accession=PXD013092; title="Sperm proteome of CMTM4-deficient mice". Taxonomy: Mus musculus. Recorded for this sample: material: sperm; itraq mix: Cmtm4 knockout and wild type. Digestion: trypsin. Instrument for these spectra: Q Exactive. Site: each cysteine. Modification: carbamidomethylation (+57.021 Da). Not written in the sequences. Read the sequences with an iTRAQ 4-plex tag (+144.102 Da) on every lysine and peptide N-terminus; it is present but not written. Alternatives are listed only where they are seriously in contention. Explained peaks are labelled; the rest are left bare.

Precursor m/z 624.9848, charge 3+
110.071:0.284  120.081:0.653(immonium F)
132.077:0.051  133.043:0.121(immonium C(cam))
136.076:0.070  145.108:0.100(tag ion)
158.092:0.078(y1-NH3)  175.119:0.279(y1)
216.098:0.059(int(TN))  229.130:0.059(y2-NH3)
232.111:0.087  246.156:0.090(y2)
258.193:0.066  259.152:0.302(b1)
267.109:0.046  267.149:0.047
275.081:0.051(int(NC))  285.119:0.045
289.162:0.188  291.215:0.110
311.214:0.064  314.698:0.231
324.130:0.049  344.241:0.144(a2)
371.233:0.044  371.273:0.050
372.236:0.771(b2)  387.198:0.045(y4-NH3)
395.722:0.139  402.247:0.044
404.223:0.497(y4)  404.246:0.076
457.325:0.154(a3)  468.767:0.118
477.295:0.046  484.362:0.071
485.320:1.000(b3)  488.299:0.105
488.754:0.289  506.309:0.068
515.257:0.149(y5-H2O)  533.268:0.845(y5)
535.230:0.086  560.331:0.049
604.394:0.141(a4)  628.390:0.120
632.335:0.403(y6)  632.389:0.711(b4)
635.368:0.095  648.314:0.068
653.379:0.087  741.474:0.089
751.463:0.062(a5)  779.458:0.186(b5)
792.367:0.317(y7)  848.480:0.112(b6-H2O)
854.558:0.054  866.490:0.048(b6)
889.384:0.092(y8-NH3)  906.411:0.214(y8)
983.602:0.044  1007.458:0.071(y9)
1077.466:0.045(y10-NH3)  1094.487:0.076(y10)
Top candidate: NIIFFSTNCVEGTAR [high]
Monoisotopic mass: 1871.9322 Da
Error: +0.2 ppm
Matched intensity: 72%
Backbone bonds with an ion: 13 of 14
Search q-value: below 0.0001
Protein: Sodium/potassium-transporting ATPase subunit alpha-4 (Atp1a4, Q9WV27)
Measured neutral mass: 1871.933 Da